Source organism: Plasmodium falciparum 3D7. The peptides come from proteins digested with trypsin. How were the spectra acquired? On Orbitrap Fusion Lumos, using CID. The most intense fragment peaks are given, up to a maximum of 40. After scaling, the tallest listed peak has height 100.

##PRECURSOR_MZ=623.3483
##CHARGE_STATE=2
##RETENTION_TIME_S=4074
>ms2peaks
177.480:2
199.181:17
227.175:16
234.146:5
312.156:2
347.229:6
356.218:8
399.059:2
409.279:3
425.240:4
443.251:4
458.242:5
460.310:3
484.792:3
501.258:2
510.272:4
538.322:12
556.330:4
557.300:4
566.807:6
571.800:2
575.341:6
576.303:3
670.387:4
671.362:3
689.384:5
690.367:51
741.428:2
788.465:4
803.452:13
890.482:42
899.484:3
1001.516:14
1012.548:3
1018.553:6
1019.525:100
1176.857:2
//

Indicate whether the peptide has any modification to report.
Yes, the following: deamidation on N7.

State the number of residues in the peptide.
Peptide length = 11 residues.

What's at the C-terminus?
Residue: lysine (K).

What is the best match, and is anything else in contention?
{"LIESIDN(deam)ILSK": 0.99}

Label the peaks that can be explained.
234.146,y_2
347.229,y_3
460.310,y_4
575.341,y_5
690.367,y_6
803.452,y_7
890.482,y_8
1019.525,y_9
510.272,y_9²⁺
566.807,y_10²⁺
227.175,b_2
356.218,b_3
443.251,b_4
556.330,b_5
671.362,b_6
1012.548,b_9
1001.516,y_9-H2O
501.258,y_9-H2O²⁺
425.240,b_4-H2O
538.322,b_5-H2O
199.181,a_2

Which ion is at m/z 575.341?
The ion observed at m/z 575.341 is y_5. It represents the last 5 residues (NILSK), charge 1+.